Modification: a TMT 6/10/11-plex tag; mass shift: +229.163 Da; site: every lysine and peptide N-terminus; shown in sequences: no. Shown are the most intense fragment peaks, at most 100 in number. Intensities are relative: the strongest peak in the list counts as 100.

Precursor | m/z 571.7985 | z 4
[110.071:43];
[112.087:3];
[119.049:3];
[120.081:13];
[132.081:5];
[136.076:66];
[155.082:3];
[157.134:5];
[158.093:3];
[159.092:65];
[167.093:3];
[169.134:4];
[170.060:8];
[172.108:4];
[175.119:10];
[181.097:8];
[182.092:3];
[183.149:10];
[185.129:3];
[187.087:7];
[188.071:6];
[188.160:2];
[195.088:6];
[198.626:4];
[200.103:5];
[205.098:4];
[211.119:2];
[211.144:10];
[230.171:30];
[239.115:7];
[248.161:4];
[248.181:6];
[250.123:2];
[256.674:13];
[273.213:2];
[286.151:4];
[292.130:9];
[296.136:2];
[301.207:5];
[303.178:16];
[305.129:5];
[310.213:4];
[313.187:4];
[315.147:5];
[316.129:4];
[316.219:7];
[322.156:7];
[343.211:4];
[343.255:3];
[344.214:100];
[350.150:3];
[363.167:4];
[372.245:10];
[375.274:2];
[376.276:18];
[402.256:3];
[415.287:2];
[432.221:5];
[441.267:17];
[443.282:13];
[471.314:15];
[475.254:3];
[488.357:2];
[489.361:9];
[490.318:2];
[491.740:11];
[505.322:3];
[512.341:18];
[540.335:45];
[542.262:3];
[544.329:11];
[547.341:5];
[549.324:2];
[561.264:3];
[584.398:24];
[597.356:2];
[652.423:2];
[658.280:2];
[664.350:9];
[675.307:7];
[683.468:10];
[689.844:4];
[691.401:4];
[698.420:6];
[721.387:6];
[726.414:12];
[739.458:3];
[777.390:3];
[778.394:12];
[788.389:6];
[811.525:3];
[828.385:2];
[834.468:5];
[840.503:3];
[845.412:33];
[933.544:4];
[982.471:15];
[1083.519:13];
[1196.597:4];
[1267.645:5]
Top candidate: NPVWYQALTHGLNEEQR
P(correct): 99%
Modifications: only the fixed ones | Formula: C99[13C]4H155N28[15N]O30 | Mass error: +2.2 ppm | Share of listed intensity explained: 65% | Backbone bonds with an ion: 15 of 16 | From protein: Importin-7 (IPO7, O95373) | Position in protein: 973-989 | Species: Homo sapiens | Precursor neutral mass: 2283.165 Da | Stretches of unproven order: Y5-Q6
Assignments:
mz,ion
175.12,y1
303.18,y2
432.22,y3
561.26,y4
675.31,y5
788.39,y6
845.41,y7
982.47,y8
491.74,y8^2
1083.52,y9
542.26,y9^2
1196.60,y10
1267.65,y11
344.21,b1
441.27,b2
540.34,b3
726.41,b4
158.09,y1-NH3
286.15,y2-NH3
658.28,y5-NH3
828.39,y7-NH3
689.84,y12-NH3^2
316.22,a1
512.34,a3
698.42,a4
157.13,internal AL-CO
167.09,internal HG-CO
172.11,internal QA-CO
185.13,internal AL
195.09,internal HG
200.10,internal QA
211.12,internal TH-CO
239.12,internal TH
292.13,internal YQ
296.14,internal THG
313.19,internal QAL
322.16,internal WY-CO
350.15,internal WY
363.17,internal YQA
110.07,imm H
112.09,imm R-NH3
136.08,imm Y
159.09,imm W
230.17,intact tag

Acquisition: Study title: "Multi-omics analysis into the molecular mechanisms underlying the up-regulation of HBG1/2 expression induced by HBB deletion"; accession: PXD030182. Sample origin: Homo sapiens. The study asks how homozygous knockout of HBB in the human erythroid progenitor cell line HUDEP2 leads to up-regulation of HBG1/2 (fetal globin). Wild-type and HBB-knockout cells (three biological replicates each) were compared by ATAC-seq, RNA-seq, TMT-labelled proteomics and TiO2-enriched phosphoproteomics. Experimental condition: strain: HUDEP2; material: cells; mixed conditions: wild type and HBB knockout. Proteins were subjected to digestion with trypsin. Peptides were fragmented with HCD and the spectra were recorded on LTQ Orbitrap.